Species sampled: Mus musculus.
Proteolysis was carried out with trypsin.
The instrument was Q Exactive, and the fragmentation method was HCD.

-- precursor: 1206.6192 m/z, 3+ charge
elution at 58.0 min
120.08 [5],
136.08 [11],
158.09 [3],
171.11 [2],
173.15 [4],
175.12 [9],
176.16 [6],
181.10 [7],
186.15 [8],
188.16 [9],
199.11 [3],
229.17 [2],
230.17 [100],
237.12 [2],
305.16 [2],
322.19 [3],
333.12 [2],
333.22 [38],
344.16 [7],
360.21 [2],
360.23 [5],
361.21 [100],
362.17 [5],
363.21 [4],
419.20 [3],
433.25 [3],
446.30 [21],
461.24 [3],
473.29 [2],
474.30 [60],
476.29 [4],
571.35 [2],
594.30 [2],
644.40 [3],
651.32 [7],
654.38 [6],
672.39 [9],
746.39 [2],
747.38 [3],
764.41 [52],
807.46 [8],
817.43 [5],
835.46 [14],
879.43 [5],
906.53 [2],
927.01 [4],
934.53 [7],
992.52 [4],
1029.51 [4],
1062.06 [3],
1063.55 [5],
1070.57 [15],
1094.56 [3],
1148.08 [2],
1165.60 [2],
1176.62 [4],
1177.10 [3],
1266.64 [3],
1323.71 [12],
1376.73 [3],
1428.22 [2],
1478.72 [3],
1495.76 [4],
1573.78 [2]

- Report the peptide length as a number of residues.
  Length: 29 residues.

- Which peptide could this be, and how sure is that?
  (+229.16)-MLPTYVC(+57.02)ATPDGTEK(+229.16)GDFLALDLGGTNFR
Assignment confidence: near certain, 99%
Other candidates: none in contention

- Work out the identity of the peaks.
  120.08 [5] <imm F>,
136.08 [11] <imm Y>,
158.09 [3] <y(1)-NH3>,
171.11 [2] <int(LG)>,
173.15 [4] <?>,
175.12 [9] <y(1)>,
176.16 [6] <?>,
181.10 [7] <int(PT-H2O)>,
186.15 [8] <?>,
188.16 [9] <?>,
199.11 [3] <int(PT)>,
229.17 [2] <?>,
230.17 [100] <intact tag>,
237.12 [2] <?>,
305.16 [2] <y(2)-NH3>,
322.19 [3] <y(2)>,
333.12 [2] <int(C(+57.02)AT)>,
333.22 [38] <a(1)>,
344.16 [7] <int(PTY-H2O)>,
360.21 [2] <?>,
360.23 [5] <?>,
361.21 [100] <b(1)>,
362.17 [5] <int(PTY)>,
363.21 [4] <?>,
419.20 [3] <y(3)-NH3>,
433.25 [3] <?>,
446.30 [21] <a(2)>,
461.24 [3] <int(PTYV)>,
473.29 [2] <?>,
474.30 [60] <b(2)>,
476.29 [4] <?>,
571.35 [2] <b(3)>,
594.30 [2] <y(5)>,
644.40 [3] <a(4)>,
651.32 [7] <y(6)>,
654.38 [6] <b(4)-H2O>,
672.39 [9] <b(4)>,
746.39 [2] <y(7)-H2O>,
747.38 [3] <y(7)-NH3>,
764.41 [52] <y(7)>,
807.46 [8] <a(5)>,
817.43 [5] <?>,
835.46 [14] <b(5)>,
879.43 [5] <y(8)>,
906.53 [2] <a(6)>,
927.01 [4] <y(15)²⁺>,
934.53 [7] <b(6)>,
992.52 [4] <y(9)>,
1029.51 [4] <?>,
1062.06 [3] <b(15)²⁺>,
1063.55 [5] <y(10)>,
1070.57 [15] <y(18)²⁺>,
1094.56 [3] <b(7)>,
1148.08 [2] <b(17)²⁺>,
1165.60 [2] <b(8)>,
1176.62 [4] <?>,
1177.10 [3] <?>,
1266.64 [3] <b(9)>,
1323.71 [12] <y(12)>,
1376.73 [3] <?>,
1428.22 [2] <?>,
1478.72 [3] <b(11)>,
1495.76 [4] <y(14)>,
1573.78 [2] <?>

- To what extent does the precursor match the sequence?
  Theory gives m/z 1206.6177; the error is then +1.3 ppm.

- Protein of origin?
  Hexokinase-2 (Hk2, O08528), residues 511 to 539.

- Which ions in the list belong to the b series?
  b1, b2, b3, b4, b5, b6, b7, b8, b9, b11, b15 and b17.

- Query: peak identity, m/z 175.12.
  m/z 175.12 is identified as y(1), representing the last residue (R), charge 1+.